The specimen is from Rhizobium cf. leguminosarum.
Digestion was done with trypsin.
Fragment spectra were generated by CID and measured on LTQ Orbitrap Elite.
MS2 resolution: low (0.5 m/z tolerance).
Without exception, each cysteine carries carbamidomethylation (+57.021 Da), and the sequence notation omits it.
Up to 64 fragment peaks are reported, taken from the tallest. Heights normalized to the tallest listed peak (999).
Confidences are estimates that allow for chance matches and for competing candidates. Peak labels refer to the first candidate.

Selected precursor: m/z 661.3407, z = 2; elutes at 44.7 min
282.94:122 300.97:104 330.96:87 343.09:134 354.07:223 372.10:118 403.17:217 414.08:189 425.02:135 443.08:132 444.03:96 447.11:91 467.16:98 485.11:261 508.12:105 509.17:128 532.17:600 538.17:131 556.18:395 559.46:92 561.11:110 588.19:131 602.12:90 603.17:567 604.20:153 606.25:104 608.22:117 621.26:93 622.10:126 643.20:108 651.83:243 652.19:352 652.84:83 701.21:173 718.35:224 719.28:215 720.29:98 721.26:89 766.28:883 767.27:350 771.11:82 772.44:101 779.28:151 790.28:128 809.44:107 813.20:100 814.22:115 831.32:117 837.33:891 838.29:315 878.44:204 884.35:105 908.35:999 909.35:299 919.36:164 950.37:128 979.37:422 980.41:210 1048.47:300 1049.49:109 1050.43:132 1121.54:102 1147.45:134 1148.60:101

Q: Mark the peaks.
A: 343.09 = b4, 403.17 = y3, 414.08 = b5, 467.16 = b6-H2O, 485.11 = b6, 532.17 = y4, 538.17 = b7-H2O, 556.18 = b7, 603.17 = y5, 604.20 = y5 M+1, 652.19 = precursor-H2O^2+, 701.21 = b8-H2O, 766.28 = y6, 767.27 = y6 M+1, 790.28 = b9, 837.33 = y7, 838.29 = y7 M+1, 908.35 = y8, 909.35 = y8 M+1, 919.36 = b10, 979.37 = y9, 980.41 = y9 M+1, 1048.47 = b11, 1049.49 = b11 M+1, 1050.43 = y10, 1121.54 = y11, 1147.45 = b12, 1148.60 = b12 M+1

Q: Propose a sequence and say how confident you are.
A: ISAAAAAYAEEVR, 99%

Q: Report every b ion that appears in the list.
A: b4, b5, b6, b7, b9, b10, b11 and b12.

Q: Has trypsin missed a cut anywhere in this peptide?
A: There are none.